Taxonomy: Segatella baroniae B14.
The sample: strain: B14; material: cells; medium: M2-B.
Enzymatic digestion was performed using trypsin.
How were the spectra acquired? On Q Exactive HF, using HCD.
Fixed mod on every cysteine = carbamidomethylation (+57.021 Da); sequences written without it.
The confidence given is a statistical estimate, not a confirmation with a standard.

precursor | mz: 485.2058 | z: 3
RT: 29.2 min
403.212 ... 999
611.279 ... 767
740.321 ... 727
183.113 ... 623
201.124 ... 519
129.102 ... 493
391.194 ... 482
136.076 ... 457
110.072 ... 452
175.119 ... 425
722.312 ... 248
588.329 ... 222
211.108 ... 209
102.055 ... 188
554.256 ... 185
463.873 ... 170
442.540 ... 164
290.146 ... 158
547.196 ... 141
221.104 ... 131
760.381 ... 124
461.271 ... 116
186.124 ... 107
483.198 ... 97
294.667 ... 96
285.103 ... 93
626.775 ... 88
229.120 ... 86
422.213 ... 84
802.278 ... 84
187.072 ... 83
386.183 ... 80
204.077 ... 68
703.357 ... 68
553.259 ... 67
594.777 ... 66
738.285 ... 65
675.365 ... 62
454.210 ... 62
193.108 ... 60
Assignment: HM(+15.99)FDM(+15.99)GDGKPMR (prob. 99%)
Formula: C59H92N18O19S3
Error: +0.5 ppm
Explained intensity: 35%
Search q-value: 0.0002
Identified fragments: Imm-H at 110.072, y1 at 175.119, b2-64 at 221.104, b2 at 285.103, y5^2 at 294.667, y3-17 at 386.183, y3 at 403.212, y8-64^2 at 422.213, y8^2 at 454.210, p-64^3 at 463.873, b4-64 at 483.198, b4 at 547.196, y5 at 588.329, y6 at 703.357, y7 at 760.381, b7-64 at 802.278
Another precursor seems to contribute: EVEGYTDR/2 at m/z 484.72, with b2 at 229.120, y2 at 290.146, y3 at 391.194, y4 at 554.256, y5 at 611.279, y6 at 740.321